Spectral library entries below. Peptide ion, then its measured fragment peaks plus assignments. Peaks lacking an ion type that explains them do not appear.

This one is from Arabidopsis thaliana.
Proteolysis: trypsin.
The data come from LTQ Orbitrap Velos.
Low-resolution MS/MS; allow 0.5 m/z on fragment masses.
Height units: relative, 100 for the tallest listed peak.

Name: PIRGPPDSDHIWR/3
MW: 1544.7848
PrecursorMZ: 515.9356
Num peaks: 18
175.2 10 y1
212.6 11 b4²⁺
306.1 48 y4²⁺
361.2 54 y2
367.2 28 b3 or b7²⁺
407.3 64 y6²⁺
468.5 49 b9²⁺
474.2 100 y3
593.7 25 b11²⁺
611.4 36 y4
725.3 22 y12²⁺
733.5 80 b7
734.5 23 b7+i
813.4 5 y6
820.6 8 b8
821.4 5 b8+i
935.6 12 b9
936.6 5 b9+i
Conf.: very strong, 99%

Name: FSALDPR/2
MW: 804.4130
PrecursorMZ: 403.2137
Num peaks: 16
175.1 3 y1
207.1 7 a2
235.1 11 b2
272.2 100 y2
288.1 8 b3-H2O
306.2 5 b3
419.4 3 b4
500.4 9 y4
506.3 4 a5
516.3 9 b5-H2O
534.3 63 b5
535.3 12 b5+i
571.4 26 y5
572.4 8 y5+i
658.3 4 y6
659.3 2 y6+i
Conf.: very strong, 99%